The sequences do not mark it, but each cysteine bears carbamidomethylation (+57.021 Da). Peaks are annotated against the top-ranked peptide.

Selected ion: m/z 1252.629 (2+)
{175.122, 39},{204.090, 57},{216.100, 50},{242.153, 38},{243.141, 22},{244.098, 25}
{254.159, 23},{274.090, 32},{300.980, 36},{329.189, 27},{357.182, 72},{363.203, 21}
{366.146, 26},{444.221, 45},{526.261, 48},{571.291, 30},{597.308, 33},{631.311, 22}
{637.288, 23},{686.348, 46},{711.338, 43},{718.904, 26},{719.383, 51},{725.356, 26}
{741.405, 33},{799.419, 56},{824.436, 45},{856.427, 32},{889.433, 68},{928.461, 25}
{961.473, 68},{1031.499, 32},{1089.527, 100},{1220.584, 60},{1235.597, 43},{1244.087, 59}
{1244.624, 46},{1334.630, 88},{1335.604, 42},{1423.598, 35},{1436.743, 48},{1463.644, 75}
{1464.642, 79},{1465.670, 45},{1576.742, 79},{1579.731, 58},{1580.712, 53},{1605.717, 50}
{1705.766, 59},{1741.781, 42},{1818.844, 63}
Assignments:
175.122  y1
216.100  b2
363.203  y3
526.261  y4
597.308  y5
686.348  b6
711.338  y6
799.419  b7
824.436  y7
928.461  b8
961.473  y8
1089.527  y10
1220.584  y11
1244.087  p-NH3 2+
1334.630  y12
1463.644  y13
1464.642  y13 isotope
1576.742  y14
1705.766  y15
ID: SQLDLELEIENMGAHLNAYTSR - 0.99
Modifications: none; Intensity explained: 46%; Order taken from the database: S1-Q2, L3-E6, G13-A14, T20-S21

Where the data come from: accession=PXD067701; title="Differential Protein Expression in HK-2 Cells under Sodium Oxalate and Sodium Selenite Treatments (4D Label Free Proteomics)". The sample under study is from Homo sapiens. Sample details: strain: HK-2; material: cells; treatment: sodium oxalate. Peptides were generated by digestion with trypsin. Mass spectrometer: Q Exactive. Fragmentation method: HCD.